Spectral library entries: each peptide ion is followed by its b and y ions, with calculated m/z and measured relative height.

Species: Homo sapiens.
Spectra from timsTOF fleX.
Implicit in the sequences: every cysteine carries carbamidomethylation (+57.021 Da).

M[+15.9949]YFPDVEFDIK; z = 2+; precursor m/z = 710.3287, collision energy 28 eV
311.106 73 b2
458.174 82 b3
962.483 56 y8
1109.551 68 y9
1160.460 100 b9

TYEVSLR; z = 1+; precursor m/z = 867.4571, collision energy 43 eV
394.161 66 b3
474.303 100 y4
493.229 92 b4
580.261 43 b5
766.409 50 y6

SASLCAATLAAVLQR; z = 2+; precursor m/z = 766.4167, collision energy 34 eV
515.330 100 y4
586.367 58 y5
657.404 46 y6
661.297 69 b7
770.488 46 y7
871.536 49 y8
942.573 70 y9
1013.610 17 y10
1173.641 49 y11
1229.656 38 b13

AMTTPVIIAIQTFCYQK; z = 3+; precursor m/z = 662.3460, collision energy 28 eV
598.265 100 y4
714.385 27 b7
745.334 58 y5
790.929 97 y13++
846.381 61 y6
974.440 69 y7

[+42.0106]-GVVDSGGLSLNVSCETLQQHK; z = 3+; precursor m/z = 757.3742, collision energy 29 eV
413.203 100 b4
500.235 30 b5
540.289 47 y4
614.278 21 b7
828.922 43 y14++
885.944 38 y16++
929.460 69 y17++